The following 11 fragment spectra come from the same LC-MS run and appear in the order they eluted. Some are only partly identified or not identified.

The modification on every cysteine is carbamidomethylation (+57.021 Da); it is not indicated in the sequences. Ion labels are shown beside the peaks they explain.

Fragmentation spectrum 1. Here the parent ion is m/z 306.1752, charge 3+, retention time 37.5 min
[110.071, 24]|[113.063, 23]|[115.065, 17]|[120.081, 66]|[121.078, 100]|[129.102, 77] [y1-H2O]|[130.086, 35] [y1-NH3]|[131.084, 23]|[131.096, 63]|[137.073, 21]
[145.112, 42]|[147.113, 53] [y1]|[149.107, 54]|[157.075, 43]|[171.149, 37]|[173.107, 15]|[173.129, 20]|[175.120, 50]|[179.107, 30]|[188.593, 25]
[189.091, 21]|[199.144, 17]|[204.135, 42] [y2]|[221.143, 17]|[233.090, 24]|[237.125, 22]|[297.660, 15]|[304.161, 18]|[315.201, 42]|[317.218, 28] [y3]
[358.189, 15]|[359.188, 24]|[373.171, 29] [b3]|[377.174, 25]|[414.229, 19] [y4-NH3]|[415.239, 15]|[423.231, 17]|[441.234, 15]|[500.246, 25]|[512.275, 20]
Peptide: KEDLNLGK
How sure: likely, 70%

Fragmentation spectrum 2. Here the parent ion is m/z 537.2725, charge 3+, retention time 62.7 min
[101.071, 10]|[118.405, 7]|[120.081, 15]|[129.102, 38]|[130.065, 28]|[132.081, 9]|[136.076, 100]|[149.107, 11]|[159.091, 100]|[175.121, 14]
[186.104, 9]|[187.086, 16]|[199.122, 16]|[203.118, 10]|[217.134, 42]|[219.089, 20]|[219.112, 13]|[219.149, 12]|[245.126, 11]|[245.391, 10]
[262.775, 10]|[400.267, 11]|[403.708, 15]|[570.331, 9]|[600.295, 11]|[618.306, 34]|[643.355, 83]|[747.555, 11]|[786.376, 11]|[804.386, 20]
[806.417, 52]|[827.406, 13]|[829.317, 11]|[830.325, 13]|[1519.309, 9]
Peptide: unassigned

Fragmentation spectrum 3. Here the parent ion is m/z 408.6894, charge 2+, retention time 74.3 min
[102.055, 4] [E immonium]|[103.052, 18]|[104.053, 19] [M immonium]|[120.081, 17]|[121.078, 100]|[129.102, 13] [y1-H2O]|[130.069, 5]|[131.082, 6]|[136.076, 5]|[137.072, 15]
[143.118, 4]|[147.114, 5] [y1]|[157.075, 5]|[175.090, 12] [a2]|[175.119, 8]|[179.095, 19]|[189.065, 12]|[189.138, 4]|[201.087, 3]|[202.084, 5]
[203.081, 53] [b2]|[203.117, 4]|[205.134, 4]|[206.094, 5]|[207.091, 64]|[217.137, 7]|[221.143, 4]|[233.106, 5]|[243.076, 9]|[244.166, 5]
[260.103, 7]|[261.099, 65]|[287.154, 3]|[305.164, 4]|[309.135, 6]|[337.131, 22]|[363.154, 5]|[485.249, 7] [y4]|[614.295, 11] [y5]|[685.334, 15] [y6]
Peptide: MAESHNK
How sure: likely, 70%

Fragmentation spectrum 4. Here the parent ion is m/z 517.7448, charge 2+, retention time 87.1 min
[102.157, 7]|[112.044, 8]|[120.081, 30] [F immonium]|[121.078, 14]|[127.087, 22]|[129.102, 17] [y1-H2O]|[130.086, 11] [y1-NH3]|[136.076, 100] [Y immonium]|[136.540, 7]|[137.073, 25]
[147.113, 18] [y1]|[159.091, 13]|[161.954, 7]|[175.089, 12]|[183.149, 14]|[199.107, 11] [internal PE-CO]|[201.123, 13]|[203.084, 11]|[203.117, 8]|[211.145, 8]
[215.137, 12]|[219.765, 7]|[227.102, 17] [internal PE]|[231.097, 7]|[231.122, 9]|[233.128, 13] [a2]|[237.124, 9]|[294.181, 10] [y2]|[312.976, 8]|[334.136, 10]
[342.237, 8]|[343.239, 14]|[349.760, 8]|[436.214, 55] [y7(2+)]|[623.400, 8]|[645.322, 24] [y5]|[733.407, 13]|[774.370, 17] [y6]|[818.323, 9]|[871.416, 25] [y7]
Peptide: YPEYSTFK
How sure: probable, 90%
Precursor mass error: -0.6 ppm
Protein match: FAS1 domain-containing protein (LOC112284281, A0A2K1K9R6)

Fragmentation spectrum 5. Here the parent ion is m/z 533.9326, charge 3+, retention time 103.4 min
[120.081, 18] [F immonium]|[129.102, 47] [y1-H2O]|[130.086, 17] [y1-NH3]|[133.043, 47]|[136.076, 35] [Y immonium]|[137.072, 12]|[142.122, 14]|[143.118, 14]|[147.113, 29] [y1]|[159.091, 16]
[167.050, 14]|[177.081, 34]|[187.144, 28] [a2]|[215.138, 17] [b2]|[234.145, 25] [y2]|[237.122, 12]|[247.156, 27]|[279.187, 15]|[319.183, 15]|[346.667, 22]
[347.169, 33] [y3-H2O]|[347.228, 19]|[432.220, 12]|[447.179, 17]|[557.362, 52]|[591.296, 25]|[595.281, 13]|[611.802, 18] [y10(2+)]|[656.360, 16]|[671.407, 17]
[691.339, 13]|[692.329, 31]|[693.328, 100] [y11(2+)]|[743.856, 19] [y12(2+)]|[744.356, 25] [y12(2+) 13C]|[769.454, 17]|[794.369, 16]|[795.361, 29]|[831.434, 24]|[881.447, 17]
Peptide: ITYFQDRPDVMSK
How sure: probable, 90%
Precursor mass error: -0.2 ppm

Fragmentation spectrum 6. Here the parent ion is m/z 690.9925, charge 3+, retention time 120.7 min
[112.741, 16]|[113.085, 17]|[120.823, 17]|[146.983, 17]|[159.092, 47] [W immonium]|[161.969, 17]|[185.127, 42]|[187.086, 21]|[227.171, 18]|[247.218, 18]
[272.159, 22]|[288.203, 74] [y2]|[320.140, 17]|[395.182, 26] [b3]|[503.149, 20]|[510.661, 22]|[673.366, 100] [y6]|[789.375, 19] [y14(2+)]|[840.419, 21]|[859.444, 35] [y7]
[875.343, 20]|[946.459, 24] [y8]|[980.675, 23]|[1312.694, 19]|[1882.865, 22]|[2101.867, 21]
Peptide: AWHVNQM[Oxidation]AGNSWGNVDIR
How sure: probable, 90%
Precursor mass error: +3.2 ppm

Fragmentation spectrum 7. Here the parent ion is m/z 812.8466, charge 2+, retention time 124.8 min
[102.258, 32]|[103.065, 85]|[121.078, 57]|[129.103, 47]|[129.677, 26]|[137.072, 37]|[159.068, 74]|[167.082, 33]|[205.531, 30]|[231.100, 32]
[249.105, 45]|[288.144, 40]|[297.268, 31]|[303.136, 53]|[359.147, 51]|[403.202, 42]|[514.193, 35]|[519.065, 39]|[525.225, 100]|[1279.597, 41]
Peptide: no confident match

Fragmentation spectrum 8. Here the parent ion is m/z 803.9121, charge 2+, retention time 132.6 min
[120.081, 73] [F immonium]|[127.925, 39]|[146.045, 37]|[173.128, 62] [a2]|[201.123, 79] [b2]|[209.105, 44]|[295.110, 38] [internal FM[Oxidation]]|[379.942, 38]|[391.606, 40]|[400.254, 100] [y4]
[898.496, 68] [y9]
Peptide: TVFM[Oxidation]DVAIEGQPVGK
How sure: possible, 60%

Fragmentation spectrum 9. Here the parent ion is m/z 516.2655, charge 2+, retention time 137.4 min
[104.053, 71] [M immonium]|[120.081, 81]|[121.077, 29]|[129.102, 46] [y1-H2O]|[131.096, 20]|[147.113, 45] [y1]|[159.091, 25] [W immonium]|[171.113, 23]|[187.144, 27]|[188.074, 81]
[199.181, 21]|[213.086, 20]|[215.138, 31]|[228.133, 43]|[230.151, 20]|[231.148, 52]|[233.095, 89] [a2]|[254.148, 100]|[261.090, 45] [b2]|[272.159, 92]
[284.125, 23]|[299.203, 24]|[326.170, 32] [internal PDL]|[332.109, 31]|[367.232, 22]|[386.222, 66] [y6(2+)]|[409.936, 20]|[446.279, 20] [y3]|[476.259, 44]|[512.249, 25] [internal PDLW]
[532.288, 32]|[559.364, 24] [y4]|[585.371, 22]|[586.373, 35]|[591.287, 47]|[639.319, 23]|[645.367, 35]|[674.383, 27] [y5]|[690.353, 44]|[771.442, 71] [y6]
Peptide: MEPDLWLK
How sure: probable, 85%
Precursor mass error: +0.7 ppm

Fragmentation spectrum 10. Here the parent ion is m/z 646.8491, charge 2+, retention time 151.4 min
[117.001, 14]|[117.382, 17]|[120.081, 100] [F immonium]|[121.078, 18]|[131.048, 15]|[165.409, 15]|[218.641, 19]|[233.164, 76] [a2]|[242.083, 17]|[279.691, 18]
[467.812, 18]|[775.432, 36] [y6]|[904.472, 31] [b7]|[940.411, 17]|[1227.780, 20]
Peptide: LFQEWTVELK
How sure: possible, 60%

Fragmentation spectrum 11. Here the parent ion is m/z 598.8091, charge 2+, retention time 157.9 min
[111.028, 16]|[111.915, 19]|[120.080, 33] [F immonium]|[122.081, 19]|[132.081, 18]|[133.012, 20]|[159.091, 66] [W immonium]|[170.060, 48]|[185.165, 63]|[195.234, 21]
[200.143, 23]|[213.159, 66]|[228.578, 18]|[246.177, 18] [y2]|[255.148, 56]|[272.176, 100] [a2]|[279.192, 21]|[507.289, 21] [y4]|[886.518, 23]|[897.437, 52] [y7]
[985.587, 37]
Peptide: WIENFFNVK
How sure: likely, 65%

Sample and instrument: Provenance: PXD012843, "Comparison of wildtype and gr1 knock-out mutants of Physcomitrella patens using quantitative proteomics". organism=Physcomitrium patens. The study asks how loss of the plastid/mitochondrial glutathione reductase GR1 affects the moss proteome and redox balance. Wild-type background (redox sensor line) and gr1 knockout protonema were metabolically labelled with 15N and mixed, under low light or after 1 h of high light, with one label swap per light condition. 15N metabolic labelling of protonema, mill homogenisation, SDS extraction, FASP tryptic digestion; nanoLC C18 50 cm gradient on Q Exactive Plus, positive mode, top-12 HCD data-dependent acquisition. Conditions of this sample: material: protonema; treatment: low light; mixed genotypes: wild type background (plastid roGFP2 sensor line) and gr1 knockout. For digestion, trypsin was used. Note that fragmentation was by HCD.